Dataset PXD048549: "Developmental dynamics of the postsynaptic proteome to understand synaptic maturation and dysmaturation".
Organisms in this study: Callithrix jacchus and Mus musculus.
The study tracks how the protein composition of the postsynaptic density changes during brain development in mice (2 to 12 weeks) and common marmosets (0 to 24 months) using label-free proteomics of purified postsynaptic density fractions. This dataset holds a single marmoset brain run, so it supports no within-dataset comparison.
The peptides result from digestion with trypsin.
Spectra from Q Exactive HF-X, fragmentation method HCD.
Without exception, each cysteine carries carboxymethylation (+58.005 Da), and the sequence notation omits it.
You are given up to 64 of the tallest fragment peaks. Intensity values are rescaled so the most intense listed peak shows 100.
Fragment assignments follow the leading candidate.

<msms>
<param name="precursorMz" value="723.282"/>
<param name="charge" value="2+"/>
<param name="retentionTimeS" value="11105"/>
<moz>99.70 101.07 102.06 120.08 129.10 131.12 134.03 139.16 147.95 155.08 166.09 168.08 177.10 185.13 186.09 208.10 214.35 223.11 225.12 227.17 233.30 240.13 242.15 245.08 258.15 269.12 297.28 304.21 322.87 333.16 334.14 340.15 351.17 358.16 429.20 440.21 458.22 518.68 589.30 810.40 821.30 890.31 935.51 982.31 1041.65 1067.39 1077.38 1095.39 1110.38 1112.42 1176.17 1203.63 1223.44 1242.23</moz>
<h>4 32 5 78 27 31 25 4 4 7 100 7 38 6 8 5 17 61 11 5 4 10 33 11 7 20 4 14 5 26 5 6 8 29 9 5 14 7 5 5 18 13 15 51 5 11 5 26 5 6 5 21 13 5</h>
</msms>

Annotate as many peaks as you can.
  101.07 imm(Q)
  102.06 imm(E)
  120.08 imm(F)
  166.09 y1
  186.09 internal QG
  223.11 y2
  240.13 b2-H2O
  242.15 internal LQ
  258.15 b2
  333.16 y3-H2O
  334.14 y3-NH3
  351.17 y3
  440.21 b4-H2O
  458.22 b4
  821.30 b7
  982.31 b8
  1077.38 b9-H2O
  1095.39 b9

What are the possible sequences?
KEAESCDCLQGF (almost certain, 99%)

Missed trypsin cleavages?
Yes; the enzyme missed 1, after K1.

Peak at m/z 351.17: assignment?
m/z 351.17 represents y3, namely the last 3 residues (QGF), charge 1+.